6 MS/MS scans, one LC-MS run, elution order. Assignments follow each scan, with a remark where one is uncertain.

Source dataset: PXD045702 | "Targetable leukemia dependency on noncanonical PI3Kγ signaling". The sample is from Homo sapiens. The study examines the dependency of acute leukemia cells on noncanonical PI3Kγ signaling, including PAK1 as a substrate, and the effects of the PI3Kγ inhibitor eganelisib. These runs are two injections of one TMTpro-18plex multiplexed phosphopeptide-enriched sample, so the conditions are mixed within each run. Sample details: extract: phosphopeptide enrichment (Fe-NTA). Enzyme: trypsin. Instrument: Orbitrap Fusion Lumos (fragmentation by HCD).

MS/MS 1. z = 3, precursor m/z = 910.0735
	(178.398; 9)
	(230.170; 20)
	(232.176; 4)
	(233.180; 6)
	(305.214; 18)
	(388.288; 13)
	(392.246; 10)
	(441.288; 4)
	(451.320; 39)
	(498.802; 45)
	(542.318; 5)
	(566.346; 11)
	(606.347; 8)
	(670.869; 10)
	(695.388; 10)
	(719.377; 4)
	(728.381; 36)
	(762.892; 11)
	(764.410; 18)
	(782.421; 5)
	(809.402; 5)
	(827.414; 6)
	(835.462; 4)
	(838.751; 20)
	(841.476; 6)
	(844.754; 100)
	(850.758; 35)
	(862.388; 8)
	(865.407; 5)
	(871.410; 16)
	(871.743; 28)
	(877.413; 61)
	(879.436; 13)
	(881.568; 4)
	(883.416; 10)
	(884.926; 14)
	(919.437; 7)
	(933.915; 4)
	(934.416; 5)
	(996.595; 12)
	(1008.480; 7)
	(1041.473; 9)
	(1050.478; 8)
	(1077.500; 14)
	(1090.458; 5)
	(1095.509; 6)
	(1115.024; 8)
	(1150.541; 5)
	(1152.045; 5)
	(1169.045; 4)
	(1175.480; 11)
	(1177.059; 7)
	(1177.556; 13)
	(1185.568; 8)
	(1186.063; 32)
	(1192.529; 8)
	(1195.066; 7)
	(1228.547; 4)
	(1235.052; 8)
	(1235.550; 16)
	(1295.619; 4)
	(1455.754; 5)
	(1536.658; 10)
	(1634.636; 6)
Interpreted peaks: intact tag (305.214); b1 (392.246); b3 2+ (441.288); y1 (451.320); b4 2+ (498.802); y2 (566.346); y3 (695.388); b8-H3PO4 2+ (719.377); b9-H3PO4 2+ (762.892); y4-H3PO4 (764.410); b10-H3PO4 2+ (827.414); y4 (862.388); precursor-H3PO4 3+ (877.413); y5-H3PO4 (879.436); b3 (881.568); b11-H3PO4 2+ (884.926); b11 2+ (933.915); b11 2+ iso1 (934.416); b4 (996.595); y6-H3PO4 (1008.480); b14-H3PO4 2+ (1090.458); y7-H3PO4 (1095.509); y7-H2O (1175.480); y11-H3PO4 (1634.636)
Proposed sequence: [TMTpro]-SGK[TMTpro]N[Deamidated]S[Phospho]QEDSEDS[Phospho]EDK[TMTpro] - high
PTMs: a TMTpro tag on the N-terminus, a TMTpro tag on K3, deamidation on N4, phosphorylation on S5, phosphorylation on S12 and a TMTpro tag on K15
Elemental formula: C86[13C]21H175N21[15N]6O50P2
Monoisotopic mass: 2727.1983 Da
Mass error: +0.1 ppm
Source protein: Nuclear ubiquitous casein and cyclin-dependent kinase substrate 1 (NUCKS1, Q9H1E3)
Residues: 50-64
Neutral mass: 2727.199 Da

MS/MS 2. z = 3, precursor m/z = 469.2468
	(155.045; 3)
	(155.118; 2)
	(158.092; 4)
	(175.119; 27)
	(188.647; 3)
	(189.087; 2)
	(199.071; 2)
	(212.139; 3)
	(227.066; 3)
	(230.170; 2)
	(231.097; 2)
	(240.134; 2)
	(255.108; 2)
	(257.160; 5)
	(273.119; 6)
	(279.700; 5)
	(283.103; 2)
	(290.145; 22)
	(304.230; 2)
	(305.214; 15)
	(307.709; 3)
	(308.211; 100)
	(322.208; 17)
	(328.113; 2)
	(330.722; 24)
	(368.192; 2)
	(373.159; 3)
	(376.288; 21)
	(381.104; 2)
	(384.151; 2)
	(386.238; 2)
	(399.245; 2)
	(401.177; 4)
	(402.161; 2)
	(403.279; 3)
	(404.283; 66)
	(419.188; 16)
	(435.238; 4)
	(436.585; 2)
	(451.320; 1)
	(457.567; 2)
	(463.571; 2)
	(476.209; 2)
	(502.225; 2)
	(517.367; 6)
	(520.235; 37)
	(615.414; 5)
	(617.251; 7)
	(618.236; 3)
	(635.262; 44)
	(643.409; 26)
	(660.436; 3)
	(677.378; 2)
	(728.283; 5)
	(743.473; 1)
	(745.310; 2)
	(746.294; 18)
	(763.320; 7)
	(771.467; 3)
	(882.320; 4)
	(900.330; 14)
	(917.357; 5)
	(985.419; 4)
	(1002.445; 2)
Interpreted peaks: y1-NH3 (158.092); y1 (175.119); internal-TE (231.097); internal-LS[Dehydrated]G (240.134); internal-S[Dehydrated]GQ (255.108); y2-NH3 (273.119); y2 (290.145); intact tag (305.214); internal-LS[Dehydrated]GQ (368.192); y6-H2O 2+ (373.159); a1 (376.288); y3-H2O (401.177); y3-NH3 (402.161); b1 (404.283); y3 (419.188); precursor-NH3 3+ (463.571); y4-H2O (502.225); b2 (517.367); y4 (520.235); a4 (615.414); y5-H2O (617.251); y5-NH3 (618.236); y5 (635.262); b4 (643.409); a5 (743.473); y6-H2O (745.310); y6-NH3 (746.294); y6 (763.320); b5 (771.467); y9-NH3 (985.419); y9 (1002.445)
Proposed sequence: [TMTpro]-VLS[Dehydrated]GQDTEDR - high
PTMs: a TMTpro tag on the N-terminus and dehydration on S3
Elemental formula: C52[13C]7H97N15[15N]2O22
Monoisotopic mass: 1404.7170 Da
Mass error: +1.1 ppm
Source protein: Vesicle transport protein SFT2B (SFT2D2, O95562)
Residues: 7-16
Neutral mass: 1404.719 Da

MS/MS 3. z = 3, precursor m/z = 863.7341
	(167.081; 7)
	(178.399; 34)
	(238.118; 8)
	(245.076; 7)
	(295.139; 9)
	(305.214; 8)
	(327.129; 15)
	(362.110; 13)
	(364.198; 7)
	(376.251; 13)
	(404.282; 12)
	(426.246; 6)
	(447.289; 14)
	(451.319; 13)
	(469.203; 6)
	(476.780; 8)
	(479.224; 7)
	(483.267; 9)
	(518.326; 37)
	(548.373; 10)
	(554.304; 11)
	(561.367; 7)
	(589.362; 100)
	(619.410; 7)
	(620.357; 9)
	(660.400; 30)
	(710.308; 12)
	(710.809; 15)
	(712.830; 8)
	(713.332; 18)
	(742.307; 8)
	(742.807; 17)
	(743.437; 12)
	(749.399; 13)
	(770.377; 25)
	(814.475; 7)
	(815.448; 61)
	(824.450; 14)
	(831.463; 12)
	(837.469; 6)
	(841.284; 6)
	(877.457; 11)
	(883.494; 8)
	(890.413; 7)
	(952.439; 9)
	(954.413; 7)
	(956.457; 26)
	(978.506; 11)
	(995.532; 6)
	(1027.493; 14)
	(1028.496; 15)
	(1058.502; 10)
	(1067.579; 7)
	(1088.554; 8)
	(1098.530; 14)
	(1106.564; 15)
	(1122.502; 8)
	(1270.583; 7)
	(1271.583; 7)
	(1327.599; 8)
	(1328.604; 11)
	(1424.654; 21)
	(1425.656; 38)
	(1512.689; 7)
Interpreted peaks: intact tag (305.214); internal-PGGD (327.129); b1 (376.251); y4 (426.246); b2 (447.289); internal-PGGDAA (469.203); y5 (483.267); b3 (518.326); y6 (554.304); a4 (561.367); b4 (589.362); y15 2+ (712.830); b6 (743.437); y8 (770.377); b7 (814.475); b8-H3PO4 (883.494); y9 (956.457); y10 (1027.493); y10 iso1 (1028.496); y24-H3PO4 2+ (1058.502); b10-H3PO4 (1067.579); y11 (1098.530); y13 (1270.583); y13 iso1 (1271.583); y14 (1327.599); y14 iso1 (1328.604); y15 (1424.654)
Proposed sequence: [TMTpro]-AAAAPGAS[Phospho]PSPGGDAAWSEAGPGPR - moderate / [TMTpro]-AAAAPGASPS[Phospho]PGGDAAWSEAGPGPR - very low
Positional isomers that this scan does not fully resolve.
Source protein: DNA mismatch repair protein Msh6 (MSH6, P52701)
Residues: 34-58
Neutral mass: 2588.180 Da

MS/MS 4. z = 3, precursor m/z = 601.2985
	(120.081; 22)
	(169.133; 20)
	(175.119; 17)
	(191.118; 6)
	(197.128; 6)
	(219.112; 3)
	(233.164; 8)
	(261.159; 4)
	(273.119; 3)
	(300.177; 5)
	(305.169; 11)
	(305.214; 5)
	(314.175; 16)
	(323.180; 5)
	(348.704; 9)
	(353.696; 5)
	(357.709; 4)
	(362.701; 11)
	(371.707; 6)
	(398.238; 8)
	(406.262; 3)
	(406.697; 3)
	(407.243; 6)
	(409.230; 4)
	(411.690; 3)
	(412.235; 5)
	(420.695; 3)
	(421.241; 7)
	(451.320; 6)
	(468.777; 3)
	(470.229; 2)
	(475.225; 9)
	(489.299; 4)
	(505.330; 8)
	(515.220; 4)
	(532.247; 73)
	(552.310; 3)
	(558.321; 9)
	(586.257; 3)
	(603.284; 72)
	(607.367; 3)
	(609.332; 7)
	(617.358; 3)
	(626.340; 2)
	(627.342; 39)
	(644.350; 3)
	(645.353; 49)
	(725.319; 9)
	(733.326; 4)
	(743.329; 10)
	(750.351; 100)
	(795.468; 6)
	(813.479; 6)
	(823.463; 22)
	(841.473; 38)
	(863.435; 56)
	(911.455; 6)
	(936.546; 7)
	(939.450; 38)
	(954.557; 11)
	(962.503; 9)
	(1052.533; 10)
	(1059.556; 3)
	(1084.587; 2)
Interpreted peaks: imm(F) (120.081); internal-PV-CO (169.133); y1 (175.119); internal-FA-CO (191.118); internal-PV (197.128); internal-FA (219.112); internal-IF-CO (233.164); internal-IF (261.159); y2-NH3 (273.119); intact tag (305.214); y4 (475.225); b2 (489.299); y5-NH3 (515.220); y5 (532.247); b3-H3PO4 (558.321); y6-NH3 (586.257); y6 (603.284); b4-H3PO4 (645.353); b4-H2O (725.319); y7-NH3 (733.326); b4 (743.329); y7 (750.351); b6-H3PO4 (841.473); y8 (863.435); a6 (911.455); b6 (939.450); b7-H3PO4 (954.557); y9 (962.503); b7 (1052.533); y10 (1059.556)
Proposed sequence: [TMTpro]-PSS[Phospho]SPVIFAGGQDR - moderate / [TMTpro]-PSSS[Phospho]PVIFAGGQDR - very low / [TMTpro]-PS[Phospho]SSPVIFAGGQDR - very low
Positional isomers that this scan does not fully resolve.
Source protein: Poly(rC)-binding protein 2 (PCBP2, Q15366)
Residues: 186-199
Neutral mass: 1800.874 Da

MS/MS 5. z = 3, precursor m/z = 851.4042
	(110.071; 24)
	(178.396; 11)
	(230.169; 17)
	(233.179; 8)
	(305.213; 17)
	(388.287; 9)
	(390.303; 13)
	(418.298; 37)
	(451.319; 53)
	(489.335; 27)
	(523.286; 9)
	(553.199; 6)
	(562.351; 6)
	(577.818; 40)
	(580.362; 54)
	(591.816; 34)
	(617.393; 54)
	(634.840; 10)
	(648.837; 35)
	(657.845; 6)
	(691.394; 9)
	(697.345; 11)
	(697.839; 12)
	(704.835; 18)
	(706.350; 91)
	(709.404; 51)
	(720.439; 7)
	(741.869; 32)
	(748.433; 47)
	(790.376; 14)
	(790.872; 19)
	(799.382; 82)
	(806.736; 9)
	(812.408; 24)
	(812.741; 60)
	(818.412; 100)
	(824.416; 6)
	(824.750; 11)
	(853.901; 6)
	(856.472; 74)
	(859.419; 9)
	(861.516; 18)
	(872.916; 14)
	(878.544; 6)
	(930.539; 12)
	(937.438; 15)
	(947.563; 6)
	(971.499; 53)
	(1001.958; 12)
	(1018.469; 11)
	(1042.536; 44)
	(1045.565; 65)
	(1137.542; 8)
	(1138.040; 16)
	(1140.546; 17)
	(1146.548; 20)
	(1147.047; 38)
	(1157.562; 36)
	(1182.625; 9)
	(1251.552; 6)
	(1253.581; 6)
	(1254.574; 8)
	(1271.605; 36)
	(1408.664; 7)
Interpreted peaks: imm(H) (110.071); intact tag (305.213); a1 (390.303); b1 (418.298); y1 (451.319); b2 (489.335); y2-H2O (562.351); y2 (580.362); b8-H3PO4 2+ (591.816); b3 (617.393); b9-H3PO4 2+ (648.837); y3-H2O (691.394); y9 2+ (704.835); b10-H3PO4 2+ (706.350); y3 (709.404); a4 (720.439); b11-H3PO4 2+ (741.869); b4 (748.433); b12-H3PO4 2+ (799.382); precursor-H3PO4 3+ (818.412); y4 (856.472); b5 (861.516); b13-H3PO4 2+ (872.916); b6-H3PO4 (930.539); b14-H3PO4 2+ (937.438); y5 (971.499); b15-H3PO4 2+ (1001.958); y15-H3PO4 2+ (1018.469); y6 (1042.536); b7-H3PO4 (1045.565); y7-NH3 (1140.546); y7 (1157.562); b8-H3PO4 (1182.625); y8-NH3 (1254.574); y8 (1271.605); y9 (1408.664)
Proposed sequence: [TMTpro]-LAQMIS[Phospho]DHNDADFEEK[TMTpro] isolated at M+1 - very high
PTMs: a TMTpro tag on the N-terminus, phosphorylation on S6 and a TMTpro tag on K16
Elemental formula: C94[13C]14H170N23[15N]4O39PS
Monoisotopic mass: 2550.1959 Da
Source protein: Ubiquitin-associated protein 2-like (UBAP2L, Q14157)
Residues: 38-53
Neutral mass: 2551.191 Da (M+1 peak)

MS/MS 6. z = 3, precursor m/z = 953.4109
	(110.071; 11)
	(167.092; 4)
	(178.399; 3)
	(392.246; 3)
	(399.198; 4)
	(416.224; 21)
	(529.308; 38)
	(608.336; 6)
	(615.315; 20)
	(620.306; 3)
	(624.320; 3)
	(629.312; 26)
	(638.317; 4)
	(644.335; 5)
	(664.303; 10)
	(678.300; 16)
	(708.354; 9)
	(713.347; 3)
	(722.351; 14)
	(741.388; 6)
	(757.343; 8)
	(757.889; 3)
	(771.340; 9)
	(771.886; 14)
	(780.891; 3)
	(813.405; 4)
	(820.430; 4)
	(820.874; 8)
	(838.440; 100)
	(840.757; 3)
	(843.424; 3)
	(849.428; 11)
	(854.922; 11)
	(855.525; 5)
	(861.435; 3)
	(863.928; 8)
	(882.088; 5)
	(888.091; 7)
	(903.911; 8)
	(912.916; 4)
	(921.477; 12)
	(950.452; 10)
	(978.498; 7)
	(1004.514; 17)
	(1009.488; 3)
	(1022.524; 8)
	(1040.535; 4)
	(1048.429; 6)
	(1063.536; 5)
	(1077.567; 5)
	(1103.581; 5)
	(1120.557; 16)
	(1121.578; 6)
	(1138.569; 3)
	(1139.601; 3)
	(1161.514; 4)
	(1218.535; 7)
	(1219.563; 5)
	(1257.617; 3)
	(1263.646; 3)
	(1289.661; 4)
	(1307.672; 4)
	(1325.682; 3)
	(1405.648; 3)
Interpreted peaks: imm(H) (110.071); b1 (392.246); y4-NH3 (399.198); y4 (416.224); y5 (529.308); b3-H3PO4 (608.336); y6 (644.335); b10-H3PO4 2+ (678.300); y7 (741.388); b11-H3PO4 2+ (771.340); y8-H2O (820.430); b12-H3PO4 2+ (820.874); y8 (838.440); y9-H3PO4 (921.477); y10-H3PO4 (1022.524); b7-H3PO4 (1048.429); b8-H3PO4 (1161.514); b9-H3PO4 (1218.535); y11 (1219.563); y12-H3PO4 (1307.672); y12 (1405.648)
Proposed sequence: [TMTpro]-SFS[Phospho]TGS[Phospho]DLGHWVTT[Phospho]PPDIPGSR - moderate / [TMTpro]-SFS[Phospho]T[Phospho]GSDLGHWVTT[Phospho]PPDIPGSR - very low / [TMTpro]-S[Phospho]FSTGS[Phospho]DLGHWVTT[Phospho]PPDIPGSR - very low / [TMTpro]-SFST[Phospho]GS[Phospho]DLGHWVTT[Phospho]PPDIPGSR - very low
Positional isomers that this scan does not fully resolve.
Source protein: Mitochondrial outer membrane protein SLC25A46 (SLC25A46, Q96AG3)
Residues: 32-53
Neutral mass: 2857.211 Da